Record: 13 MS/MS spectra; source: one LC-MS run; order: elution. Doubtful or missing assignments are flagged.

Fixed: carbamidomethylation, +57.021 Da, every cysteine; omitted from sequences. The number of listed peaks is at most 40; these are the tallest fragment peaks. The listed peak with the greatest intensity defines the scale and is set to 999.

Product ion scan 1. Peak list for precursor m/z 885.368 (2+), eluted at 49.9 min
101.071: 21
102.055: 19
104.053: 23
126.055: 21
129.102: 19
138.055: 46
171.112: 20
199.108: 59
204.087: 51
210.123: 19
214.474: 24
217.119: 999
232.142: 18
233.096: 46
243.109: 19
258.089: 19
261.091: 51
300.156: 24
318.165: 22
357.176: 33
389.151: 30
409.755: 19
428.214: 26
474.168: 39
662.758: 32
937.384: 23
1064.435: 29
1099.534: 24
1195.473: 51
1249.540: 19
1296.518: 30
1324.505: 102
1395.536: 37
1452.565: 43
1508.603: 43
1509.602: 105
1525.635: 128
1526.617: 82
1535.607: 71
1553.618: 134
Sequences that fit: {"MEQNYDREEEAGTPT": 0.99}
Modified residues: none
Theoretical neutral mass: 1768.7210 Da
Neutral mass: 1768.721 Da
Ion assignments:
217.12 → y2
318.17 → y3
261.09 → b2
389.15 → b3
937.38 → b7
1195.47 → b9
1324.51 → b10
662.76 → b10++
1395.54 → b11
1452.57 → b12
1553.62 → b13
102.06 → y1-H2O
199.11 → y2-H2O
300.16 → y3-H2O
357.18 → y4-H2O
428.21 → y5-H2O
1249.54 → y11-H2O
1535.61 → b13-H2O
233.10 → a2
1296.52 → a10
243.11 → internal QN
101.07 → immonium Q
104.05 → immonium M

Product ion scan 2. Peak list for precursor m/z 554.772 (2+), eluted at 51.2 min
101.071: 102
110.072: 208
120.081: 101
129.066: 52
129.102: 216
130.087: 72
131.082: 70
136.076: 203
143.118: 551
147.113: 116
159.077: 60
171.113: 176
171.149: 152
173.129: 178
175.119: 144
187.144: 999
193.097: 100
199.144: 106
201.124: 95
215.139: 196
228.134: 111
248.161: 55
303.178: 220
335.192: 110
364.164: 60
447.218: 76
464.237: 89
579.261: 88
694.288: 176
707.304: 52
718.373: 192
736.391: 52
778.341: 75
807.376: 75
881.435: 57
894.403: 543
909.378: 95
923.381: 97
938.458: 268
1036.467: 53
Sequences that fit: no peptide assigned
Neutral mass: 1107.529 Da

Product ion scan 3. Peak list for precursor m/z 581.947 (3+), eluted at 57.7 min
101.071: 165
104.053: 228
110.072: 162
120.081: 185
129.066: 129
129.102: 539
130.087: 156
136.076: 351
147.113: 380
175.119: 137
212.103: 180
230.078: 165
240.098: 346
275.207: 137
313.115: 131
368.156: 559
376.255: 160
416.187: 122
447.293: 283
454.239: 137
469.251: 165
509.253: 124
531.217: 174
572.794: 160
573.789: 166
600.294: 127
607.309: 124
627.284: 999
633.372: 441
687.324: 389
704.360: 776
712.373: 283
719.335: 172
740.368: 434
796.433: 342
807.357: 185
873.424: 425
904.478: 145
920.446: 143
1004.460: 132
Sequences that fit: {"N(deam)RGSPNIMSVSMGHGAK": 0.85}
Modified residues: deamidation on N1
Theoretical neutral mass: 1742.8192 Da
Neutral mass: 1742.819 Da
Ion assignments:
147.11 → y1
469.25 → y5
600.29 → y6
687.32 → y7
873.42 → y9
1004.46 → y10
416.19 → b4
627.28 → b6
740.37 → b7
129.10 → y1-H2O
130.09 → y1-NH3
712.37 → a7
104.05 → immonium M
110.07 → immonium H

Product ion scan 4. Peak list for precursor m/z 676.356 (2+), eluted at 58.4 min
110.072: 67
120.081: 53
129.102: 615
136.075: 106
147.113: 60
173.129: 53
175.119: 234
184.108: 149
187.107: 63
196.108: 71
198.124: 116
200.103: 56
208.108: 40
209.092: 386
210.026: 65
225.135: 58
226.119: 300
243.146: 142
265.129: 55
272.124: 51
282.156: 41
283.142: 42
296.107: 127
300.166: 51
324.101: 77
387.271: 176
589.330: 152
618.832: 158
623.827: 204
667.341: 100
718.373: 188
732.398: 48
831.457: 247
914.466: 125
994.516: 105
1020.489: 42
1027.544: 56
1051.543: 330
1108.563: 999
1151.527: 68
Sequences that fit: {"KNGGYCVLQRR as its M+1 isotope": 0.99}
Modified residues: only the fixed ones
Theoretical neutral mass: 1349.6986 Da
Neutral mass: 1350.697 Da (M+1 peak)
Ion assignments:
175.12 → y1
831.46 → y6
994.52 → y7
1051.54 → y8
1108.56 → y9
243.15 → b2
300.17 → b3
1020.49 → b9
225.14 → b2-H2O
226.12 → b2-NH3
282.16 → b3-H2O
283.14 → b3-NH3
667.34 → p-NH3++
296.11 → internal YC-CO
324.10 → internal YC
136.08 → immonium Y

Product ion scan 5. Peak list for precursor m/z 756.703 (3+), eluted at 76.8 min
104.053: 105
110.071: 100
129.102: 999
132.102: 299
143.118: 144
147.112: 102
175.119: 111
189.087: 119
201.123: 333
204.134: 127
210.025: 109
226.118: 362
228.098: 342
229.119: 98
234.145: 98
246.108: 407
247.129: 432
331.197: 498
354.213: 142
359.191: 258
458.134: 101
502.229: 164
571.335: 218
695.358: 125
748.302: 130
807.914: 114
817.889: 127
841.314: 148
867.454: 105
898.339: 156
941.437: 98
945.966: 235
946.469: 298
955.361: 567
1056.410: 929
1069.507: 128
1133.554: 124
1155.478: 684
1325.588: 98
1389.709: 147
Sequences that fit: {"GAKPQKVEGAE(me)E(me)HPQFEMDI": 0.10, "GAKPQKVE(me)GAE(me)EHPQFEMDI": 0.10, "GAKPQKVE(me)GAEE(me)HPQFEMDI": 0.10}
Neutral mass: 2267.087 Da
Ion assignments (best match):
132.10 → y1
247.13 → y2
354.21 → b4
1389.71 → b13
695.36 → b13++
807.91 → b15++
945.97 → b17++
229.12 → y2-H2O
104.05 → immonium M
110.07 → immonium H
946.47 → b17++ M+1

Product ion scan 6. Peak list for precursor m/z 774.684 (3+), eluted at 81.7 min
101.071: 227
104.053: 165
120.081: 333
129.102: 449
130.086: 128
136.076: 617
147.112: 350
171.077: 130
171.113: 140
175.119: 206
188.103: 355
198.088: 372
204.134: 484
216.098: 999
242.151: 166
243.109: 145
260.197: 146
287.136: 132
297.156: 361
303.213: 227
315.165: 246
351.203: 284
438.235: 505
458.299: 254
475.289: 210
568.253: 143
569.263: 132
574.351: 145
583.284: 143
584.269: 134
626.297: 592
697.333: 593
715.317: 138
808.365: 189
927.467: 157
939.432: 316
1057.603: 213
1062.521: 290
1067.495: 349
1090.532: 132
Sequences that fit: {"NTVNTAMYGSNTGANQAGMSFGK as its M+1 isotope": 0.90}
Modified residues: none
Theoretical neutral mass: 2320.0212 Da
Neutral mass: 2321.030 Da (M+1 peak)
Ion assignments:
147.11 → y1
204.13 → y2
351.20 → y3
438.24 → y4
626.30 → y6
697.33 → y7
939.43 → y9
1067.50 → y11
216.10 → b2
315.17 → b3
129.10 → y1-H2O
130.09 → y1-NH3
808.37 → y8-NH3
198.09 → b2-H2O
297.16 → b3-H2O
583.28 → b6-H2O
584.27 → b6-NH3
188.10 → a2
243.11 → internal NQ
287.14 → internal NTA
101.07 → immonium Q
104.05 → immonium M
120.08 → immonium F
136.08 → immonium Y

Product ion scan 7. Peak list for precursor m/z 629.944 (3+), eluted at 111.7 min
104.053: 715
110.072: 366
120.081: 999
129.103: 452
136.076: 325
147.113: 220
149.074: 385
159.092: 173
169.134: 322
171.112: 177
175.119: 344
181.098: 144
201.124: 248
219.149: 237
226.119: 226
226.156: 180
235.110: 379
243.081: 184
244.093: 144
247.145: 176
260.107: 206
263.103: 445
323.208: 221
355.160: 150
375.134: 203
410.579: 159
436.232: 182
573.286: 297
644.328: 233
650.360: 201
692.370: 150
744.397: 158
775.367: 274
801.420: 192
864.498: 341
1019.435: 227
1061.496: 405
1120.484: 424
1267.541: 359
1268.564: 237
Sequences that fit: {"MQDFVFTDEMAHFNR": 0.99}
Modified residues: none
Theoretical neutral mass: 1886.8080 Da
Neutral mass: 1886.810 Da
Ion assignments:
175.12 → y1
436.23 → y3
573.29 → y4
644.33 → y5
775.37 → y6
1019.44 → y8
1120.48 → y9
1267.54 → y10
260.11 → b2
375.13 → b3
243.08 → b2-NH3
219.15 → internal FV-CO
235.11 → internal DF-CO
244.09 → internal QD
247.15 → internal FV
263.10 → internal DF
104.05 → immonium M
110.07 → immonium H
120.08 → immonium F

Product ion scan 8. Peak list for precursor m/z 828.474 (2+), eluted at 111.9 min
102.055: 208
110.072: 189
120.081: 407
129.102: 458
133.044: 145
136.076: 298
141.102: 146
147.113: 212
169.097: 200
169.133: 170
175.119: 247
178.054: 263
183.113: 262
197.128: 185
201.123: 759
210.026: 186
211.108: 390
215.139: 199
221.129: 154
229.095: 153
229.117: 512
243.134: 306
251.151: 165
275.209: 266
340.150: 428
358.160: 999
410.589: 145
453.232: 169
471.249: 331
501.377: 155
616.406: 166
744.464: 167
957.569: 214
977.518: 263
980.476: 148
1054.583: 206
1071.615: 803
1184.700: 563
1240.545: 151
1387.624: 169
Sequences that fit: {"EVEIINNVQDLLKK as its M+1 isotope": 0.99}
Modified residues: none
Theoretical neutral mass: 1653.9301 Da
Neutral mass: 1654.933 Da (M+1 peak)
Ion assignments:
147.11 → y1
275.21 → y2
501.38 → y4
616.41 → y5
744.46 → y6
957.57 → y8
1071.62 → y9
1184.70 → y10
229.12 → b2
358.16 → b3
471.25 → b4
129.10 → y1-H2O
1054.58 → y9-NH3
211.11 → b2-H2O
340.15 → b3-H2O
453.23 → b4-H2O
102.06 → a1
201.12 → a2
215.14 → internal EI-CO
229.10 → internal NN
243.13 → internal EI

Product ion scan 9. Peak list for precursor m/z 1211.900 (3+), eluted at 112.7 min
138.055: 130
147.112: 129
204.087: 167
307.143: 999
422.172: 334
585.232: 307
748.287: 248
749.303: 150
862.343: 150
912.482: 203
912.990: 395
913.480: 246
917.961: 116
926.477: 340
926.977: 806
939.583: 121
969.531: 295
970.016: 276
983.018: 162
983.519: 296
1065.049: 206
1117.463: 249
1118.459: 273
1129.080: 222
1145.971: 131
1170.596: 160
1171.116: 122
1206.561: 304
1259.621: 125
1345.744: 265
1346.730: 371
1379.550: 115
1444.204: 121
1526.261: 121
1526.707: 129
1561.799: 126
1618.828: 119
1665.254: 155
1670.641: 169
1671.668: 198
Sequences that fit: {"RPFGVGLLVAGYDAQGP(ox)HIYQTCPSANYYDCK": 0.20, "RPFGVGLLVAGYDAQGPH(ox)IYQTCPSANYYDCK": 0.15}
Neutral mass: 3632.678 Da
Ion assignments (best match):
147.11 → y1
307.14 → y2
422.17 → y3
585.23 → y4
748.29 → y5
862.34 → y6
1117.46 → y9
939.58 → b9
1345.74 → b13
926.48 → b18++
983.02 → b19++
917.96 → b18-NH3++
1170.60 → b22-NH3++
983.52 → b19++ M+1
1118.46 → y9 M+1

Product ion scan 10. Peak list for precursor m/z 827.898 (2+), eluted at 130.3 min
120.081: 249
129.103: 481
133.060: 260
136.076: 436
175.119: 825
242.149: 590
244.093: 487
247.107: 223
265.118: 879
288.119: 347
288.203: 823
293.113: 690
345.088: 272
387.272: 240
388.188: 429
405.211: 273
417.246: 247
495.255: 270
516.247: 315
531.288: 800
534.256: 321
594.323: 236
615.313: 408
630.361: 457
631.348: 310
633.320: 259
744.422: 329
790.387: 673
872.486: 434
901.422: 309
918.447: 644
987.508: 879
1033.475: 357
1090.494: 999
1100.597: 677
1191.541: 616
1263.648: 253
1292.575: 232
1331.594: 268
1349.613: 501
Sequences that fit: {"AGDM(ox)YLDQLEDVIR as its M+1 isotope": 0.99}
Modified residues: oxidation on M4
Theoretical neutral mass: 1652.7716 Da
Neutral mass: 1653.781 Da (M+1 peak)
Ion assignments:
175.12 → y1
288.20 → y2
387.27 → y3
631.35 → y5
744.42 → y6
872.49 → y7
987.51 → y8
1100.60 → y9
1263.65 → y10
244.09 → b3
136.08 → immonium Y

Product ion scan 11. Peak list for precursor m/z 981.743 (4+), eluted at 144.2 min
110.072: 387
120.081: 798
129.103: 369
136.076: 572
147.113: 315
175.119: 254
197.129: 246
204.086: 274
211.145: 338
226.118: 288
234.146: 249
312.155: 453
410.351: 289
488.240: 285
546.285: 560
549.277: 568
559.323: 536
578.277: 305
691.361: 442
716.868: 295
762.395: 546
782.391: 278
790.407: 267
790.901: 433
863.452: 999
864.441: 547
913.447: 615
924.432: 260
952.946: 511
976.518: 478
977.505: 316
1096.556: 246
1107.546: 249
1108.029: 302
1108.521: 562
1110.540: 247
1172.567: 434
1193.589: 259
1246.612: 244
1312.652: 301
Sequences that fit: {"AAIPNHVIQM(ox)LNNFPSNLHPMSQFSAAITALNTESK as its M+1 isotope": 0.70, "AAIPNHVIQM(ox)LNNFPSN(deam)LHPMSQFSAAITALNTESK": 0.10, "AAIPNHVIQM(ox)LNNFPSNLHPMSQ(deam)FSAAITALNTESK": 0.05}
Neutral mass: 3922.943 Da (M+1 peak)
Ion assignments (best match):
147.11 → y1
234.15 → y2
578.28 → y5
691.36 → y6
762.40 → y7
863.45 → y8
976.52 → y9
1172.57 → y22++
546.29 → b10++
716.87 → b13++
790.41 → b14++
129.10 → y1-H2O
549.28 → internal PSNLH
110.07 → immonium H
120.08 → immonium F
790.90 → b14++ M+1

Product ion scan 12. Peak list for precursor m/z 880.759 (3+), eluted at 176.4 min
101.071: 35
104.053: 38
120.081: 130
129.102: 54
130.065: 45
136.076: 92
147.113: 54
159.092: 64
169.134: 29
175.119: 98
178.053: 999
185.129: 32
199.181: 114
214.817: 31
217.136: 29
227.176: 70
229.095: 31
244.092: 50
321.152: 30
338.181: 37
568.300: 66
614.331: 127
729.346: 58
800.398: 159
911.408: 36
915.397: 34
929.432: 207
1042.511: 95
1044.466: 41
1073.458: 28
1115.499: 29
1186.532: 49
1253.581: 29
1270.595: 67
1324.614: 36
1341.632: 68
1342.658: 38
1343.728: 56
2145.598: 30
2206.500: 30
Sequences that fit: {"LLSN(deam)GDQWEAAIANNLEADYLYR": 0.90, "LLSNGDQ(deam)WEAAIANNLEADYLYR": 0.10}
Modified residues: deamidation on N4
Theoretical neutral mass: 2639.2504 Da
Neutral mass: 2639.255 Da
Ion assignments (best match):
175.12 → y1
338.18 → y2
614.33 → y4
800.40 → y6
929.43 → y7
1042.51 → y8
1270.60 → y10
1341.63 → y11
227.18 → b2
729.35 → b7
1044.47 → b9
1115.50 → b10
1186.53 → b11
321.15 → y2-NH3
911.41 → y7-H2O
1253.58 → y10-NH3
1324.61 → y11-NH3
199.18 → a2
185.13 → internal AI
229.10 → internal NN
244.09 → internal DQ
101.07 → immonium Q
136.08 → immonium Y
159.09 → immonium W

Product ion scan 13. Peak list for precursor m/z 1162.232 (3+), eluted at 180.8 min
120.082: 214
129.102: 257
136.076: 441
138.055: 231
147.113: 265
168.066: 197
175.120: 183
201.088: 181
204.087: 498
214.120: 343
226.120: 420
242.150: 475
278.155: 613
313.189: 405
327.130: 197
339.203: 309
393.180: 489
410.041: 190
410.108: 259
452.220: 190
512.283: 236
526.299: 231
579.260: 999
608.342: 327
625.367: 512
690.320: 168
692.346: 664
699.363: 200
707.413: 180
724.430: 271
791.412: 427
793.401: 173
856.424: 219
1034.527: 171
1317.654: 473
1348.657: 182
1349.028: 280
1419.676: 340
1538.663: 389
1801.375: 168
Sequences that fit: {"VNVQALVFSPN(deam)DLYLASLGGCDDGSVVIWDMK as its M+1 isotope": 0.65, "VNVQALVFSPNDLYLASLGGCDDGSVVIWDMK as its M+2 isotope": 0.25}
Neutral mass: 3483.674 Da (M+1 peak)
Ion assignments (best match):
147.11 → y1
278.16 → y2
393.18 → y3
579.26 → y4
692.35 → y5
791.41 → y6
1034.53 → y9
1538.66 → y14
214.12 → b2
313.19 → b3
512.28 → b5
625.37 → b6
724.43 → b7
129.10 → y1-H2O
608.34 → b6-NH3
707.41 → b7-NH3
120.08 → immonium F
136.08 → immonium Y

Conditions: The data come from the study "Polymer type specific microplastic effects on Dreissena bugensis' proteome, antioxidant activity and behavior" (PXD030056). The sample was taken from Dreissena rostriformis bugensis. Quagga mussels (Dreissena bugensis) were exposed for nine days to microplastic particles of polyamide, polyethylene terephthalate, polystyrene or polylactic acid, or to ground mussel shell as a natural particle control. Behaviour, antioxidant enzyme activity and the digestive gland proteome were compared between exposure groups. The sample: material: digestive gland. The protease used was trypsin. Spectrometer: Q Exactive HF-X.